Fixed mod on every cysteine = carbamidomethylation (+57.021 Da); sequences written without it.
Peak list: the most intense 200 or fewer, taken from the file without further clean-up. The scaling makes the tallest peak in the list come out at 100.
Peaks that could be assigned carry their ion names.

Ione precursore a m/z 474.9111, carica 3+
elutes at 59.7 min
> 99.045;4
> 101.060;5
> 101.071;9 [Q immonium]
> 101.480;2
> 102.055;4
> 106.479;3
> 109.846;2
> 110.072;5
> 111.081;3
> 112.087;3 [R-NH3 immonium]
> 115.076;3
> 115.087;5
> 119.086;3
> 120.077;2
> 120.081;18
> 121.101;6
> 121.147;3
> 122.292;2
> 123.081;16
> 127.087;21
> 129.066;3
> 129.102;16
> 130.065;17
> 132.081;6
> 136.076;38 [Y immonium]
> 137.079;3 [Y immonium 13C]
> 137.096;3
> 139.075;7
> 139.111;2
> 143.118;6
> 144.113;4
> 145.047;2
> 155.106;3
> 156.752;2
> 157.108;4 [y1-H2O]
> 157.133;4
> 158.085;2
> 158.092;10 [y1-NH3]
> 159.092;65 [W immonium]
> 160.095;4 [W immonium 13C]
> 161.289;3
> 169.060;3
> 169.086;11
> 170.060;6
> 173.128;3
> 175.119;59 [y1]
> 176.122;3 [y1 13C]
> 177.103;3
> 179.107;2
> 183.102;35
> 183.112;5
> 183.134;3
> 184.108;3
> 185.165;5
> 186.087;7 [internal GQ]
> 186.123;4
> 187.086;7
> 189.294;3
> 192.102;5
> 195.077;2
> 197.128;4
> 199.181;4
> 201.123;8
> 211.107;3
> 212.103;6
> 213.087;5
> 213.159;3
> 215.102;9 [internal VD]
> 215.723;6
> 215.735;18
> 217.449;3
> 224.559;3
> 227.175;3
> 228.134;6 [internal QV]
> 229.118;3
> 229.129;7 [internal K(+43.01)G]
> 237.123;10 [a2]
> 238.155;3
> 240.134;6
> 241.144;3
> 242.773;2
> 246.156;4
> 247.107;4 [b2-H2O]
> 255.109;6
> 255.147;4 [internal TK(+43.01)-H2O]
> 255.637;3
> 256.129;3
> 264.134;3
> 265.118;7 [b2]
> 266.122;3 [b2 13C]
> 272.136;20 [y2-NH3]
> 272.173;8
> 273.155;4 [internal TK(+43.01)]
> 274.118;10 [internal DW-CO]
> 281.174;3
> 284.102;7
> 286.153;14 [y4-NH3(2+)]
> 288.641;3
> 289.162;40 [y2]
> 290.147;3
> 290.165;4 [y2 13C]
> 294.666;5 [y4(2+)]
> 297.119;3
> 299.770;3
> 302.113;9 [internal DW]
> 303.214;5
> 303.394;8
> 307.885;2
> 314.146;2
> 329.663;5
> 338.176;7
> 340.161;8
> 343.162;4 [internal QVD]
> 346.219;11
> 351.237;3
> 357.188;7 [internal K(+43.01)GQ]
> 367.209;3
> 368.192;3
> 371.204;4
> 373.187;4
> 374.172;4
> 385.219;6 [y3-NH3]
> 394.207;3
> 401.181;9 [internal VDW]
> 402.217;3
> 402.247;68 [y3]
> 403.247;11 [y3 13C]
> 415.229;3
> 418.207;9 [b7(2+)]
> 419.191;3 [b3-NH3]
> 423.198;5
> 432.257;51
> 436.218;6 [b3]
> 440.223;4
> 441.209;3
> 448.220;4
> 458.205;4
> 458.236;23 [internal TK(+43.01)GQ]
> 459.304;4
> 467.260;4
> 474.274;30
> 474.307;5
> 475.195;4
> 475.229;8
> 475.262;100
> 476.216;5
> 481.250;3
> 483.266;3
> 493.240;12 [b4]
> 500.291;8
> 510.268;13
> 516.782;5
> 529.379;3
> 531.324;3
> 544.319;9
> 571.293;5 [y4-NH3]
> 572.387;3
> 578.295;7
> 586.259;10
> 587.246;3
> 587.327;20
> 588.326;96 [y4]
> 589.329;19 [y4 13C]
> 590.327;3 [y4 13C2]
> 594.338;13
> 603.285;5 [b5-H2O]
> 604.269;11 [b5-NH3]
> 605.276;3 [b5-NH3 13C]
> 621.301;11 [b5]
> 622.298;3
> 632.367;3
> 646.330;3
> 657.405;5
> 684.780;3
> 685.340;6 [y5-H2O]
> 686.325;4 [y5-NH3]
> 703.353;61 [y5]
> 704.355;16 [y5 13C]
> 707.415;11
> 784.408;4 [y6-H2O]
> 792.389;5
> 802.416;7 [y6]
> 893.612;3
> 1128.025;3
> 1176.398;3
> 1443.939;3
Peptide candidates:
- YTK(+43.01)GQVDWLNR (0.85)
Elemental formula: C63H95N19O19
Precursor mass error: +4.4 ppm
Bonds covered: 9 of 10
Organism: Methanococcus maripaludis
Measured neutral mass: 1421.711 Da
Stretches of unproven order: Y1-T2

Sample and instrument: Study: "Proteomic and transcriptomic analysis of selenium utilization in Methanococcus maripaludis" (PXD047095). Taxonomy: Methanococcus maripaludis. The sample: strain: JJ (DSM 2067); genome: CP026606; material: cells; medium: McSe medium. Proteolysis was carried out with trypsin. Spectra from Q Exactive, fragmentation method HCD.